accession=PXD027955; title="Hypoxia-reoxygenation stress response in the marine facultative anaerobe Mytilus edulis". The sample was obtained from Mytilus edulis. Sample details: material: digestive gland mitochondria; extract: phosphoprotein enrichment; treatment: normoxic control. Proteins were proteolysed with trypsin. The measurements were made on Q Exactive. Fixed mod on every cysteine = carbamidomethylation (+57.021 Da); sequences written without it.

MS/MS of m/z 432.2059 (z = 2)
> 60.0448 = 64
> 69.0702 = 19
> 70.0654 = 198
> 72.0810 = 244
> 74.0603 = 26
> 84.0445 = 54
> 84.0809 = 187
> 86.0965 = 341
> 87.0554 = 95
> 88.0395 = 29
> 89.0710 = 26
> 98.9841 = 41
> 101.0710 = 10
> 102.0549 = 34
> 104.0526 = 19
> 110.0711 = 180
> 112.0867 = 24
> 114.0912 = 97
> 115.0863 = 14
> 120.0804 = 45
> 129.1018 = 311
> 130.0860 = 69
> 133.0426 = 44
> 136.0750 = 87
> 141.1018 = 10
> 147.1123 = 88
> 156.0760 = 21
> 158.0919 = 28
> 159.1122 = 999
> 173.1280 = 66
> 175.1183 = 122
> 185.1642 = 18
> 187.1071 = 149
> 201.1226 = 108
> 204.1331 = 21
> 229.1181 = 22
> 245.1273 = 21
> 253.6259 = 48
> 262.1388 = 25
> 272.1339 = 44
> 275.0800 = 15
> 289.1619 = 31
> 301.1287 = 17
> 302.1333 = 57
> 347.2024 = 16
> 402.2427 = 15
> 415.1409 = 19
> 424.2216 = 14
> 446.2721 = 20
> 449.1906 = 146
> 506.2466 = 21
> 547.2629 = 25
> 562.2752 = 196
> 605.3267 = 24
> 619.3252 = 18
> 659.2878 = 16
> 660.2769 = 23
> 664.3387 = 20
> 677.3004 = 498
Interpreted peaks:
mz,ion
60.0448,a1+
72.0810,Imm-V
86.0965,Imm-L/I
87.0554,Imm-N
88.0395,Imm-D
112.0867,Imm-R-NH3
133.0426,Imm-C(cam)
158.0919,y1-NH3+
159.1122,a2+
175.1183,y1+
187.1071,b2+
201.1226,int DI-CO
229.1181,int DI
272.1339,y2-NH3+
275.0800,int CN
289.1619,y2+
302.1333,b3+
449.1906,y3+
562.2752,y4+
659.2878,y5-H2O+
660.2769,y5-NH3+
677.3004,y5+
Matches:
- SVDICNR (99%)
PTMs: only the fixed ones | Elemental formula: C33H58N12O13S | Calculated mass: 862.3967 Da | Precursor mass error: +0.6 ppm | Share of listed intensity explained: 63% | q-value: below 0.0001 | Protein: GRIN (MEDL_47377, A0A8S3TM85) | Protein's organism: Mytilus edulis | Measured neutral mass: 862.397 Da